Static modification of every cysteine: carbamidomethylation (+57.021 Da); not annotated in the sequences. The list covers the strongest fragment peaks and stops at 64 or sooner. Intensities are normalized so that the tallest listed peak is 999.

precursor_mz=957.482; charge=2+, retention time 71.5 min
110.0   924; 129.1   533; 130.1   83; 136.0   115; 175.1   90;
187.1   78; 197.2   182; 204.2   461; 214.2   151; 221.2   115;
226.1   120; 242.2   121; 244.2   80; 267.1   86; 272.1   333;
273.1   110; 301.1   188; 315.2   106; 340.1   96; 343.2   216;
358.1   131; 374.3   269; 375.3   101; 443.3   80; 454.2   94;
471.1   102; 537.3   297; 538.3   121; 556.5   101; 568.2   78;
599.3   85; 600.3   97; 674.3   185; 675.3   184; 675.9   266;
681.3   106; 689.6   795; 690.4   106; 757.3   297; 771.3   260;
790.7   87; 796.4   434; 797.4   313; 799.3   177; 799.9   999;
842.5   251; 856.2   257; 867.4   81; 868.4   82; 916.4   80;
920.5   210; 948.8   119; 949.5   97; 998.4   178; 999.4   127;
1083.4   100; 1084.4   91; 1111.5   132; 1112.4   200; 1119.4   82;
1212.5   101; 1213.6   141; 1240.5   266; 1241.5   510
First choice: GREPQLDAMLEHYGIKG
Probability correct: 99%
Monoisotopic mass: 1912.9465 Da | Explained intensity: 43% | Bond coverage: 12 of 16 | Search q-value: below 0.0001 | Residues whose order the peaks leave open: G1-R2, P4-Q5, G14-I15, K16-G17
Labelled peaks: y2 = 204.2 | y4 = 374.3 | y5 = 537.3 | y6 = 674.3 | y8 = 916.4 | b2 = 214.2 | b3 = 343.2 | b5 = 568.2 | b6 = 681.3 | b7 = 796.4 | b8 = 867.4 | b9 = 998.4 | b10 = 1111.5 | b10^2 = 556.5 | b11 = 1240.5 | b12^2 = 689.6 | y2-17 = 187.1 | b2-17 = 197.2 | a3 = 315.2 | precursor-18^2 = 948.8 | immonium H = 110.0 | immonium Y = 136.0 | y5 isotope = 538.3 | b9 isotope = 999.4

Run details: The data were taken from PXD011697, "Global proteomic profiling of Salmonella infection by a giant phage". Source organism: Salmonella phage SPN3US. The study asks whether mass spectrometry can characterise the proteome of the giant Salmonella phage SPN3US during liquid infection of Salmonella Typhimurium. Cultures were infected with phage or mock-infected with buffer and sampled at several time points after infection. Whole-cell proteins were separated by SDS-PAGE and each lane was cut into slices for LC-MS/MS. Sample conditions: material: cells; medium: M9CA medium with glucose. enzyme=trypsin. Acquisition was done on Orbitrap Fusion Lumos. Fragment m/z values are accurate only to about 0.5.